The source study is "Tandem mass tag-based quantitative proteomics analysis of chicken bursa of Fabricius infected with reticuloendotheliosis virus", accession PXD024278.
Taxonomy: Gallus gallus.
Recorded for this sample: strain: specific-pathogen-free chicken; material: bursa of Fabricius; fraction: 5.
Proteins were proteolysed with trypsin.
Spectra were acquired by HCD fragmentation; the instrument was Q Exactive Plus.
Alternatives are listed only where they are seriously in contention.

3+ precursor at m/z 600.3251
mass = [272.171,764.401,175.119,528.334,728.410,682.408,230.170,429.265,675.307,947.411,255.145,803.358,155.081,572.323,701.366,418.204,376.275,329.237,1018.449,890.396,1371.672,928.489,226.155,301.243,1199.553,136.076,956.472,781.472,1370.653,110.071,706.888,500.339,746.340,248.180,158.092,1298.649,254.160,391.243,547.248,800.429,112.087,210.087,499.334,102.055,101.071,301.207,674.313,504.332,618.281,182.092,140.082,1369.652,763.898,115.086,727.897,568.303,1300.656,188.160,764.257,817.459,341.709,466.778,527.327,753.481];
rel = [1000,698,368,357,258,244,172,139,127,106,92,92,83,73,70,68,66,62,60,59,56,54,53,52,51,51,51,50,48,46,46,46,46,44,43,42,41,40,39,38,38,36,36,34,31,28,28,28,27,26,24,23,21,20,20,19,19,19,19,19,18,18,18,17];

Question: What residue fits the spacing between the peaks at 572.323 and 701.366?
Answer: The step is 129.043; glutamate (E) has residue mass 129.043 and matches it.

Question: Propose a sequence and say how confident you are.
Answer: [TMT6plex]-VAGDEVQLTNRDPR
How sure: 0.99

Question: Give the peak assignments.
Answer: 175.119 [y1], 272.171 [y2], 329.237 [b1], 572.323 [b4], 701.366 [b5], 800.429 [b6], 928.489 [b7], 706.888 [b11^2], 764.401 [b12^2], 158.092 [y1-17], 254.160 [y2-18], 255.145 [y2-17], 301.243 [a1], 101.071 [Imm-Q], 102.055 [Imm-E], 112.087 [Imm-R-17], 230.170 [intact tag]

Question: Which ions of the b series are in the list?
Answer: b1, b4, b5, b6, b7, b11 and b12.

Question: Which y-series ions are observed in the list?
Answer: y1 and y2.

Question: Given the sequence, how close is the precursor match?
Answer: The calculated m/z comes out at 600.3251, for an error of -0.1 ppm.